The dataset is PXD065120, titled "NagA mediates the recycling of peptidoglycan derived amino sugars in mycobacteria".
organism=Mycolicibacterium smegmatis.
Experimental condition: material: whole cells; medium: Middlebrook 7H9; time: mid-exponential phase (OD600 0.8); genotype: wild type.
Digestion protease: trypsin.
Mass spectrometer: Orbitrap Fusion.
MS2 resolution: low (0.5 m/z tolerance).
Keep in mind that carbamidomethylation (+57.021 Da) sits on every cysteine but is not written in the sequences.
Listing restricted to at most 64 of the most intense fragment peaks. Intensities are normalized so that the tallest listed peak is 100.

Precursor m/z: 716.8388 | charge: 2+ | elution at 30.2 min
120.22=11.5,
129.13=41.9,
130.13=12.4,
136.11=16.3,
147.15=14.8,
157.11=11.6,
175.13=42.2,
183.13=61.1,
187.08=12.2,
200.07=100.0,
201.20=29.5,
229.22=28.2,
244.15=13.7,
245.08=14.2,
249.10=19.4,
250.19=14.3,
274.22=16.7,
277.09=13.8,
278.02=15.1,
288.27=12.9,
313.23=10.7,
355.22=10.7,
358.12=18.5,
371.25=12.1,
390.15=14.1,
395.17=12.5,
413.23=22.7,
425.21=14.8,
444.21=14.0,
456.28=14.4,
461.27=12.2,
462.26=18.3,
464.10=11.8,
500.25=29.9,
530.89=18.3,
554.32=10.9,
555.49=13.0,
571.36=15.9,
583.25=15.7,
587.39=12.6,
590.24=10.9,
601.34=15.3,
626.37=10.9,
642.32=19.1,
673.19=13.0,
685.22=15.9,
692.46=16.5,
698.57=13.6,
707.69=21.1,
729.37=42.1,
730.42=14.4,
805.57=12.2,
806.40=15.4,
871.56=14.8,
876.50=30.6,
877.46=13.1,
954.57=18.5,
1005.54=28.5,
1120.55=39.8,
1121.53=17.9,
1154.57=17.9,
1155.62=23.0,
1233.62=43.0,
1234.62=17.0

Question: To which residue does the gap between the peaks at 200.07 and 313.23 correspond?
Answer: Here the gap is 113.16, a match for leucine or isoleucine (L/I) with its residue mass of 113.08.

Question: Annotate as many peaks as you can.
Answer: 147.15 = y1+; 413.23 = y3+; 500.25 = y4+; 571.36 = y5+; 642.32 = y6+; 729.37 = y7+; 876.50 = y8+; 1005.54 = y9+; 1120.55 = y10+; 1233.62 = y11+; 200.07 = b2+; 313.23 = b3+; 129.13 = y1-H2O+; 395.17 = y3-H2O+; 554.32 = y5-NH3+; 183.13 = b2-NH3+; 120.22 = immonium F; 730.42 = y7+ isotope; 877.46 = y8+ isotope; 1121.53 = y10+ isotope; 1234.62 = y11+ isotope

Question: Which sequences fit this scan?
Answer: AQLDEFSAASHEK (0.99)